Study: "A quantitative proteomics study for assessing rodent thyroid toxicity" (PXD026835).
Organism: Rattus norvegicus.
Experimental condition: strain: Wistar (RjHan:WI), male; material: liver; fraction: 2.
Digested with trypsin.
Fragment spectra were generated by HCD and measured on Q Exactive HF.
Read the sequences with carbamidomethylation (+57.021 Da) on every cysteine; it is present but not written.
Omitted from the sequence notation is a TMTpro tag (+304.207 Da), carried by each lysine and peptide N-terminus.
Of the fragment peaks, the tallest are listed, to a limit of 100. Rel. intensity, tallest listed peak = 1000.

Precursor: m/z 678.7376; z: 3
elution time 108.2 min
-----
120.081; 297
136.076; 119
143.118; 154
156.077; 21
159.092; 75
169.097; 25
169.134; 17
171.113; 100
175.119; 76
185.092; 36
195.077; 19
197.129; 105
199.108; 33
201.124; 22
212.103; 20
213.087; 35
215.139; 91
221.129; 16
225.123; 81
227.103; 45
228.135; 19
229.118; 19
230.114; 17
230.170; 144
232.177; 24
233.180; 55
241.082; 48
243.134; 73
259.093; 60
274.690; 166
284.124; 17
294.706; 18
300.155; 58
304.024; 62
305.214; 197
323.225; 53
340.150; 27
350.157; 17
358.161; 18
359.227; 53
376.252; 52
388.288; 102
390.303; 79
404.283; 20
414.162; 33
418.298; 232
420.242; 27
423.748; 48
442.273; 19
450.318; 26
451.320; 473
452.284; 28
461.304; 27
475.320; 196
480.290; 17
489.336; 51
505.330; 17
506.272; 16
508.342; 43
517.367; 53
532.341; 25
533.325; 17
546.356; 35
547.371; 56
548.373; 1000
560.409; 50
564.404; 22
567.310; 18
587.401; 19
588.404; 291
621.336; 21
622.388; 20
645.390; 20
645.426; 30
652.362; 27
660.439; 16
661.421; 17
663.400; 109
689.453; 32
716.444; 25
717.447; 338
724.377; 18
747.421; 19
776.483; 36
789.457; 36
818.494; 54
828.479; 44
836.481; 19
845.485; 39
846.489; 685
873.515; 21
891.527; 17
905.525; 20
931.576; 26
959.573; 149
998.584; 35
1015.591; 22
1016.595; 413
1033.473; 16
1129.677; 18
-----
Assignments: y1 +K = 451.32; y2 +P = 548.37; y2 2+ = 274.69; y3 +D = 663.40; y4 +L = 776.48; y5 +E = 905.53; b1 +L = 418.30; b2 +G = 475.32; b3 +L = 588.40; b4 +E = 717.45; b5 +E = 846.49; b6 +L = 959.57; b7 +G = 1016.60; b8 +I = 1129.68; y3-H2O = 645.39; b5-H2O = 828.48; b7-H2O = 998.58; a1 = 390.30; a3 = 560.41; a4 = 689.45; a5 = 818.49; a6 = 931.58; GL-CO internal = 143.12; GL internal = 171.11; DP-CO internal = 185.09; LD-CO internal = 201.12; DP internal = 213.09; LE-CO internal = 215.14; LE-H2O internal = 225.12; LD internal = 229.12; EE-H2O internal = 241.08; LE internal = 243.13; EE internal = 259.09; GLE internal = 300.16; ELD-H2O internal = 340.15; ELD internal = 358.16; tag ion = 305.21
Rank 1: LGLEELGIELDPK, probability 99%
PTMs: only the fixed ones
Molecular formula: C80[13C]14H158N16[15N]4O28
Calculated monoisotopic mass: 2033.1906 Da
Error: +0.2 ppm
Bonds covered: 12 of 12
Protein: Dihydrolipoyl dehydrogenase, mitochondrial (Dld, Q6P6R2)
Measured neutral mass: 2033.191 Da
Cleavage: one end was not made by the enzyme